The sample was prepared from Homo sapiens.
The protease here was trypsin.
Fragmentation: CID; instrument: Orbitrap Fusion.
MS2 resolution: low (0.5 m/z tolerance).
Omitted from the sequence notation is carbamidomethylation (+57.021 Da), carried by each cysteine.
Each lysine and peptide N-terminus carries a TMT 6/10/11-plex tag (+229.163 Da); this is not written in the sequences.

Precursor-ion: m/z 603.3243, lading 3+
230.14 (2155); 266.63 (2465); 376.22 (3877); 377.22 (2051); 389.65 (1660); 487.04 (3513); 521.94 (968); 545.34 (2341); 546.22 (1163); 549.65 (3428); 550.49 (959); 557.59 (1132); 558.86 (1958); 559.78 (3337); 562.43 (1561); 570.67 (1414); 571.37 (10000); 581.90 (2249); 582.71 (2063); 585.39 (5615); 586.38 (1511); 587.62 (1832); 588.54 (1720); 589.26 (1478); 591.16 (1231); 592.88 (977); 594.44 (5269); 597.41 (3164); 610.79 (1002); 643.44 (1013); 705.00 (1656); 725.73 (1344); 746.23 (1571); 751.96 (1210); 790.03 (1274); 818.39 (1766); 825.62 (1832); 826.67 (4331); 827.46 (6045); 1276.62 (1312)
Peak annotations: 266.63 -> y2++, 376.22 -> y1, 389.65 -> y4++, 585.39 -> b4, 586.38 -> b4 isotope, 597.41 -> precursor-H2O+++, 705.00 -> y10++, 1276.62 -> b10
ID: AVANMQGEMDRK
Confidence: 0.90
Close rivals: -
Chemical formula: C69[13C]8H132N20[15N]2O23S2
Theoretical neutral mass: 1806.9486 Da
Matched intensity: 22%
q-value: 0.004
Protein: Zinc finger MYND domain-containing protein 11 (ZMYND11, Q15326)
Protein positions: 516-527
Protein's organism: Homo sapiens
Measured neutral mass: 1806.951 Da
Residues whose order the peaks leave open: A1-V2, A3-N4, M5-E8, M9-D10